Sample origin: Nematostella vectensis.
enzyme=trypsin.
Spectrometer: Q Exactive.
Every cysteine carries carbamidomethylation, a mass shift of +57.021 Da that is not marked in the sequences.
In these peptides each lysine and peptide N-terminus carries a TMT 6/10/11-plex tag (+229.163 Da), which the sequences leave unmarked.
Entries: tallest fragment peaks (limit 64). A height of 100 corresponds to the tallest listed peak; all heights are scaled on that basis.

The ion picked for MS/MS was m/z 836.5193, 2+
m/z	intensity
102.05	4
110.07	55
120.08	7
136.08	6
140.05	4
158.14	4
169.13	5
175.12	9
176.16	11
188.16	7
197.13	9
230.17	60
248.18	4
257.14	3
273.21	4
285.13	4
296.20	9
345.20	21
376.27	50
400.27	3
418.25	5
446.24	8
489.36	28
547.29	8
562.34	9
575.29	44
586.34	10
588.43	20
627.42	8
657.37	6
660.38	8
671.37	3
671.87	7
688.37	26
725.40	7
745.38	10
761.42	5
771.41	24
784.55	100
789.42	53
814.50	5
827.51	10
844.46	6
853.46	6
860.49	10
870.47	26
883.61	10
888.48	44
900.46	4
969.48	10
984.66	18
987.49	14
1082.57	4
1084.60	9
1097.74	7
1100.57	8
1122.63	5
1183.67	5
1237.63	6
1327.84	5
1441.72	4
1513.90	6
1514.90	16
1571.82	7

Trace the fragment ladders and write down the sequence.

Neutral precursor mass: 1671.024 Da, from m/z 836.5193 at charge 2+.

y fragments, read from the C-terminus, starting with one water and one proton (19.018):
y1 376.27: +357.25 = K(+229.16)
y2 489.36: +113.09 = L/I
y3 588.43: +99.07 = V
y5 784.55: +196.12 = perhaps P + V (order unknown)
y6 883.61: +99.06 = V
y7 984.66: +101.05 = T
y8 1097.74: +113.08 = L/I
y10 1327.84: +230.10 = perhaps E + T, or M + V (order unknown)
What remains between the final y ion and the whole peptide (MH+)? 344.19 = D with the terminal +229.16

Start at 1.007 (a proton) and follow the b series from the N-terminus:
b1 345.20: +344.19 = D with the terminal +229.16
b2 446.24: +101.04 = T
b3 575.29: +129.05 = E
b4 688.37: +113.08 = L/I
b5 789.42: +101.05 = T
b6 888.48: +99.06 = V
b8 1084.60: +196.12 = perhaps P + V (order unknown)
b9 1183.67: +99.07 = V
Gap from the last b ion to MH+ - H2O: 470.35 = perhaps K(+229.16) + L/I (order unknown)

Together the steps give DTELTV<gap 196.12>VLK, with each open stretch written as its mass. Read L as L or I.

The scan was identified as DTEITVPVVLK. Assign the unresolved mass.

Gap 196.12 -> PV (196.121)
The whole peptide comes to 1671.022 Da, against 1671.024 measured.

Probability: 0.99
Explained peaks:
102.05,immonium E
169.13,VP-CO internal
197.13,VP internal
230.17,cleaved tag
296.20,VPV internal
345.20,b1
376.27,y1
418.25,a2
446.24,b2
489.36,y2
547.29,a3
575.29,b3
588.43,y3
660.38,a4
688.37,b4
761.42,a5
771.41,b5-H2O
784.55,y5
789.42,b5
827.51,precursor-H2O²⁺
860.49,a6
870.47,b6-H2O
883.61,y6
888.48,b6
984.66,y7
1084.60,b8
1097.74,y8
1183.67,b9
1327.84,y10